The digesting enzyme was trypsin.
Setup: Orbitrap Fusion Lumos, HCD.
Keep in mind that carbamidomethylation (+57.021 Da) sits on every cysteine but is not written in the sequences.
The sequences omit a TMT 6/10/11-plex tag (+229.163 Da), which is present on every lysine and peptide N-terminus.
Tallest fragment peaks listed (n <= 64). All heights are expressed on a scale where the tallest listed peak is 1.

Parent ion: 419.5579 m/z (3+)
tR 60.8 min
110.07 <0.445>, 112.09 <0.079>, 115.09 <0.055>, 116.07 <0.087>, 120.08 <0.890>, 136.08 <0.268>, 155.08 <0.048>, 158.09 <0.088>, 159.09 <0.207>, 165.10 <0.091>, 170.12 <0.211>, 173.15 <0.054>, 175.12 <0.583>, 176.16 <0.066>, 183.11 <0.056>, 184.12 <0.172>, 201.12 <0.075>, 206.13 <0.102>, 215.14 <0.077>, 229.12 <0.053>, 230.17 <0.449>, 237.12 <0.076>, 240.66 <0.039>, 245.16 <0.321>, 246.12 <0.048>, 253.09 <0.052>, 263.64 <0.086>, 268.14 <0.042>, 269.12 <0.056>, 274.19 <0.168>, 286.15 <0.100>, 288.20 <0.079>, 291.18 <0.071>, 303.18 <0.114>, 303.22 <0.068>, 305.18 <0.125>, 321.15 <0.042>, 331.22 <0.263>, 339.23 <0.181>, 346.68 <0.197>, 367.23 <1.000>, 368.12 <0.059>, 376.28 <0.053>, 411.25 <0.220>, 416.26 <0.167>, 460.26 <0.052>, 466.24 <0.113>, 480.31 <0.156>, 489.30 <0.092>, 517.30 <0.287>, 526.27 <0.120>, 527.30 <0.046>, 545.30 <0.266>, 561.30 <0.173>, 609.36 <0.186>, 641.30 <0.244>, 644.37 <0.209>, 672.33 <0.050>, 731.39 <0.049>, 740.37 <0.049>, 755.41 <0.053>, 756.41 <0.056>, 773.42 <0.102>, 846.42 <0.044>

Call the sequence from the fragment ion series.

The uncharged mass of the precursor at m/z 419.5579 (3+) is 1255.652 Da.

The y ladder begins at 19.018 (water plus a proton) and is read from the C-terminus:
y1 175.12: +156.10 = R
y2 274.19: +99.07 = V
y3 411.25: +137.06 = H
y4 526.27: +115.02 = D
y5 641.30: +115.03 = D
y6 740.37: +99.07 = V
Between the last y ion and the whole peptide (MH+): 516.29 = a gap that may be M + R, or T + W, after taking off the terminal +229.16 (this step gives no order)

b series | from N-terminus | start H+ (1.007):
b1 331.22: +330.21 = T with the terminal +229.16
b2 517.30: +186.08 = W
b4 731.39: +214.09 = a gap that may be D + V (this step gives no order)
b5 846.42: +115.03 = D
From the final b ion to the full peptide (MH+, water subtracted): 392.23 = a gap of unknown composition

Peptide: TWVDDHVR | calculated mass: 1255.651 Da.

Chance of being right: 99%
Ion assignments: 110.07 [imm H], 112.09 [imm R-NH3], 158.09 [y1-NH3], 159.09 [imm W], 175.12 [y1], 206.13 [y3^2], 230.17 [whole tag], 263.64 [y4^2], 274.19 [y2], 303.22 [a1], 321.15 [y5^2], 331.22 [b1], 368.12 [int. DDH], 411.25 [y3], 489.30 [a2], 517.30 [b2], 526.27 [y4], 641.30 [y5], 731.39 [b4], 740.37 [y6], 846.42 [b5]